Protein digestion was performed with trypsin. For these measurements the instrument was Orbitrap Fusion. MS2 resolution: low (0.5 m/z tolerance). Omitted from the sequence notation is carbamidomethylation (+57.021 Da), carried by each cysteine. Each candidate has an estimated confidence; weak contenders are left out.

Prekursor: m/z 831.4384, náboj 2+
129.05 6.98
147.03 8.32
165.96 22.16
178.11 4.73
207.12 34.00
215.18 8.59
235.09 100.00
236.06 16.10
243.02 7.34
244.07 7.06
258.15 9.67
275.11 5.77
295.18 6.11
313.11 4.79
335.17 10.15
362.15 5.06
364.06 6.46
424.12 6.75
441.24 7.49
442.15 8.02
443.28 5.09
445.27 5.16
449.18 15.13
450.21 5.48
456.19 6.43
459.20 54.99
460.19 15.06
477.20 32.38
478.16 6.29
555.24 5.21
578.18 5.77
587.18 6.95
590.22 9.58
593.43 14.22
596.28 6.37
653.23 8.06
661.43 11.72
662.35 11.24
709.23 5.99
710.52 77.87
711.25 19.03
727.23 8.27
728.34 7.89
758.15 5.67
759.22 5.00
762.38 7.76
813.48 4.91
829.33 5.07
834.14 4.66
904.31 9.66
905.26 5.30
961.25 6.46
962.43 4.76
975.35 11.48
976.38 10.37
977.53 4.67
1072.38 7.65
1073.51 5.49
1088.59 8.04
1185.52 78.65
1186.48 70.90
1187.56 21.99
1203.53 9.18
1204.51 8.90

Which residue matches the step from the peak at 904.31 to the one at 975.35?
The distance between the peaks is 71.04, which fits the residue mass of alanine (A), 71.04.

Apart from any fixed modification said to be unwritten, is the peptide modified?
None.

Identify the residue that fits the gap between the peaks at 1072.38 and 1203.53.
The gap amounts to 131.15; the matching residue is methionine (M) at residue mass 131.04.

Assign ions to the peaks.
y1-H2O = 129.05, y1 = 147.03, a2 = 215.18, b2 = 243.02, y2-NH3 = 258.15, y2 = 275.11, y3 = 362.15, y4-H2O = 441.24, y4-NH3 = 442.15, a4 = 449.18, y4 = 459.20, y4 13C = 460.19, b4 = 477.20, b4 13C = 478.16, y5 = 590.22, y12 2+ or b12-H2O 2+ = 593.43, y14 2+ = 710.52, y7 = 762.38, b8 = 829.33, y9 = 904.31, y9 13C = 905.26, y10 = 975.35, b11 = 1072.38, b11 13C = 1073.51, y11 = 1088.59, y12 = 1185.52, y12 13C = 1186.48, b12 = 1203.53

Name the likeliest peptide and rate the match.
#1 LEPHPLAAATAMPSQK (0.99)